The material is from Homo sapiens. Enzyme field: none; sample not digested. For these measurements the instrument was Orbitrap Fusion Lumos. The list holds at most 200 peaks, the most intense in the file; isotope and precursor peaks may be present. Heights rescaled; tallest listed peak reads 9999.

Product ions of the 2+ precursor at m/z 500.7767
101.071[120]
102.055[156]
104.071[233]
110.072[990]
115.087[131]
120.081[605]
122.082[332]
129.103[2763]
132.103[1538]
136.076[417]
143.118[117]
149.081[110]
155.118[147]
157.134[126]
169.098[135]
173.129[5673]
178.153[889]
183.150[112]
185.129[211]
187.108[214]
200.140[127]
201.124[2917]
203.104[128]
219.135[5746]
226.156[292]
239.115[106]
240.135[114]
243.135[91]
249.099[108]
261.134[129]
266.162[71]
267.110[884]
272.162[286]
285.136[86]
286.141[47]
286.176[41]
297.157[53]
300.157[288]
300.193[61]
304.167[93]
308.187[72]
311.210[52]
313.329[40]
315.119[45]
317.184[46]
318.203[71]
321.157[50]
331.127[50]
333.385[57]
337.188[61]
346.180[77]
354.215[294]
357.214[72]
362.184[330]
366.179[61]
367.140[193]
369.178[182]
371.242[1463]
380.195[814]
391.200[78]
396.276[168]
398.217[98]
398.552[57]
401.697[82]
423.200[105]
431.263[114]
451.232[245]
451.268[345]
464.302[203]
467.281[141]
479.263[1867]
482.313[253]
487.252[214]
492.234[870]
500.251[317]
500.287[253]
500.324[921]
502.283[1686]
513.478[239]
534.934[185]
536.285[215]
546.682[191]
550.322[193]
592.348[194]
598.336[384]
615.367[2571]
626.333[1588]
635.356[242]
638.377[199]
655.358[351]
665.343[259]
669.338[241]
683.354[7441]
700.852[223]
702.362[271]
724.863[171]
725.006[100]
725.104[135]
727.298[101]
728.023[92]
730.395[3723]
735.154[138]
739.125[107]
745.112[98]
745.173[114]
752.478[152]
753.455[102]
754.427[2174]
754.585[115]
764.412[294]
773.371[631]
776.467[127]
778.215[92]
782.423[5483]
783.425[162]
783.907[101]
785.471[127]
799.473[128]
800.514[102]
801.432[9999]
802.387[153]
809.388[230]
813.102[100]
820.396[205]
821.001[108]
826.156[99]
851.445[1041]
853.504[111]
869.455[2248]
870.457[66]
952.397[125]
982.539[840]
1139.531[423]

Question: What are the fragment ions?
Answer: 102.055 = immonium E, 110.072 = immonium H, 120.081 = immonium F, 132.103 = y1, 169.098 = int(VS-H2O), 187.108 = int(VS), 201.124 = y2-H2O, 219.135 = y2, 239.115 = a2, 240.135 = b4++, 243.135 = int(EL), 249.099 = b2-H2O, 267.110 = b2, 300.193 = y3-H2O, 304.167 = int(VFG), 318.203 = y3, 357.214 = y4-H2O, 362.184 = b3-H2O, 380.195 = b3, 391.200 = int(FGVS), 451.268 = a4, 479.263 = b4, 598.336 = a5, 626.333 = b5, 655.358 = a6, 665.343 = b6-H2O, 683.354 = b6, 754.427 = a7, 764.412 = b7-H2O, 782.423 = b7, 783.425 = b7 M+1, 851.445 = b8-H2O, 869.455 = b8, 870.457 = b8 M+1

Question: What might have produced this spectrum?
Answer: HELVFGVSL
ID confidence: near certain, 99%
Competing matches: nothing close